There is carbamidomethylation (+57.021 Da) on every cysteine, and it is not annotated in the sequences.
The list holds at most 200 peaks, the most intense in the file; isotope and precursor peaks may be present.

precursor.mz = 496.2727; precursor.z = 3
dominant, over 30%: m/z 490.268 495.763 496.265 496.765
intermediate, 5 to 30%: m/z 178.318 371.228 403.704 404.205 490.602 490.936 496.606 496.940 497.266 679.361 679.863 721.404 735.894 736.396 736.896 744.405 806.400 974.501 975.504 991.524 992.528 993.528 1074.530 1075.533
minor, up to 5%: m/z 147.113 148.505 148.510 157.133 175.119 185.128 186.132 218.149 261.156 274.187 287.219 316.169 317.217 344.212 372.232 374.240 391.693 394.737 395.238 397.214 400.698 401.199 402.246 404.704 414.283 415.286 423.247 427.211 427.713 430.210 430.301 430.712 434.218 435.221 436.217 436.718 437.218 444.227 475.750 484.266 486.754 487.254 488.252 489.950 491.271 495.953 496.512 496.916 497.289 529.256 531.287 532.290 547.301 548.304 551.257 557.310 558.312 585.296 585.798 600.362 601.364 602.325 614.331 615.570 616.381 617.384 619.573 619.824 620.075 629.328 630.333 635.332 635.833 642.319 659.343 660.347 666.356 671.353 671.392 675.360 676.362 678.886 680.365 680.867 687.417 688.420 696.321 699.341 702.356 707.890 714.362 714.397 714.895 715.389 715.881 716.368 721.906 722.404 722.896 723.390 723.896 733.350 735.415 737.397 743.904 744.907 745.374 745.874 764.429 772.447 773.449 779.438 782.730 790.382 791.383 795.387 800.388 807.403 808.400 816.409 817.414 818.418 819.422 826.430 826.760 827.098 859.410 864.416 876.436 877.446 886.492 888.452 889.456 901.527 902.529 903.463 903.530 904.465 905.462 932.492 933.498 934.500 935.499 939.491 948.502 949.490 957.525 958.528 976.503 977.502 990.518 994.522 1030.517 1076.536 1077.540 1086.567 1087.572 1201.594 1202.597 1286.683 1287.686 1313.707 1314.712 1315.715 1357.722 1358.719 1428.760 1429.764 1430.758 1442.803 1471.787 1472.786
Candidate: LRDEAGGTAWLVAK (99%)
Modifications: none | Chemical formula: C66H107N19O20 | Calculated mass: 1485.7940 Da | Precursor mass error: +1.5 ppm | Intensity explained: 28% | Precursor neutral mass: 1485.796 Da | Order not fixed by the main ion series: L1-R2
Marked peaks: 147.113 y1 +K | 218.149 y2 +A | 317.217 y3 +V | 430.301 y4 +L | 616.381 y5 +W | 687.417 y6 +A | 344.212 y6++ | 394.737 y7++ +T | 423.247 y8++ +G | 414.283 z4 | 600.362 z5 +W | 772.447 z7 +TA | 886.492 z9 +GG | 957.525 z10 +A | 1086.567 z11 +E | 1201.594 z12 +D | 585.296 b5 | 642.319 b6 +G | 699.341 b7 +G | 800.388 b8 +T | 400.698 b8++ | 436.217 b9++ +A | 529.256 b10++ +W | 585.798 b11++ +L | 635.332 b12++ +V | 287.219 c2 +LR | 402.246 c3 +D | 531.287 c4 +E | 602.325 c5 +A | 659.343 c6 +G | 888.452 c9 +GTA | 1074.530 c10 +W | 1286.683 c12 +LV | 1357.722 c13 +A | 679.361 c13++ | 773.449 z7+H | 958.528 z10+H | 1087.572 z11+H | 1202.597 z12+H | 391.693 b8-H2O++ | 427.211 b9-H2O++ | 490.268 parent-H2O+++ | 743.904 parent++ | 395.238 y7++ M+1 | 401.199 b8++ M+1 | 415.286 z4 M+1 | 427.713 b9-H2O++ M+1 | 436.718 b9++ M+1 | 437.218 b9++ M+2 | 490.602 parent-H2O+++ M+1 | 490.936 parent-H2O+++ M+2 | 491.271 parent-H2O+++ M+3 | 532.290 c4 M+1 | 601.364 z5 M+1 | 617.384 y5 M+1 | 635.833 b12++ M+1 | 660.347 c6 M+1 | 679.863 c13++ M+1 | 680.365 c13++ M+2 | 680.867 c13++ M+3 | 688.420 y6 M+1 | 744.405 parent++ M+1 | 744.907 parent++ M+2 | 889.456 c9 M+1 | 1075.533 c10 M+1 | 1076.536 c10 M+2 | 1077.540 c10 M+3 | 1287.686 c12 M+1 | 1358.719 c13 M+1
Probably mixed in: AIMQLCVR (2+, m/z 495.77): 175.119 y1 | 185.128 b2 | 274.187 y2 | 316.169 b3 | 434.218 y3 | 444.227 b4 | 547.301 y4 | 557.310 b5 | 675.360 y5 | 806.400 y6 | 816.409 b7

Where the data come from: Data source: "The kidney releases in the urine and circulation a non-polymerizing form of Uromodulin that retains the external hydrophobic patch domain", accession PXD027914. Sample details: organism: Homo sapiens; method: Orbitrap Fusion Lumos, trypsin digest, EThcD. Proteins were subjected to digestion with trypsin. The technique used to fragment the peptides was EThcD.